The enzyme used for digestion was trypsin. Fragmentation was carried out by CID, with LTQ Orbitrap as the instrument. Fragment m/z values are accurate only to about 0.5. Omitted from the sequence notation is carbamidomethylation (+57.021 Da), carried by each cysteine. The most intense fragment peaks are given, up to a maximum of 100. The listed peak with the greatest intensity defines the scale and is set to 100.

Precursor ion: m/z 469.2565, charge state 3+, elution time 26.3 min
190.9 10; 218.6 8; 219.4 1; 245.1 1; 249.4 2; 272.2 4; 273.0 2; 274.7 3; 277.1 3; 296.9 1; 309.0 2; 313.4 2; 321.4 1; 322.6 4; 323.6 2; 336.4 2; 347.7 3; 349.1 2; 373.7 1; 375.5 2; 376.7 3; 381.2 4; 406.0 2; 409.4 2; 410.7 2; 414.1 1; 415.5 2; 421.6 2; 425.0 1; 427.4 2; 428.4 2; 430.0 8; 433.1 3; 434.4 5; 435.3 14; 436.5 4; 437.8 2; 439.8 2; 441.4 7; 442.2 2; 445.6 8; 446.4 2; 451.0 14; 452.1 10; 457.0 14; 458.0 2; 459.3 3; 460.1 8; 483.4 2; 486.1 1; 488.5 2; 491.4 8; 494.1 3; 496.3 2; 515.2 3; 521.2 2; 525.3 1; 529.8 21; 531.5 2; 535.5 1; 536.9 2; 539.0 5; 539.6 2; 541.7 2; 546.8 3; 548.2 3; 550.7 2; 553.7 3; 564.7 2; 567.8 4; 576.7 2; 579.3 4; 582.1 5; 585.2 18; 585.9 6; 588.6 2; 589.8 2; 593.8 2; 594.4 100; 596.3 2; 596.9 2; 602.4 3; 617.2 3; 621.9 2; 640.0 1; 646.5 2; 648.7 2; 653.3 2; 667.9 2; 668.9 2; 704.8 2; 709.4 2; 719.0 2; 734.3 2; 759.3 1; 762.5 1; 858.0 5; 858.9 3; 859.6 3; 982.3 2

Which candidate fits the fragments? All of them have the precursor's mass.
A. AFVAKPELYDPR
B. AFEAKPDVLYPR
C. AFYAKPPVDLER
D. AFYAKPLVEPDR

It's B: AFEAKPDVLYPR. Count the b and y ions that match: 8 for A, 19 for B, 4 for C and 4 for D.

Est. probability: 99%
Ions assigned:
218.6	y3^2
272.2	y2
435.3	y3
445.6	y11^3
529.8	y9^2
567.8	b10^2
585.2	y10-18^2
594.4	y10^2
667.9	y11^2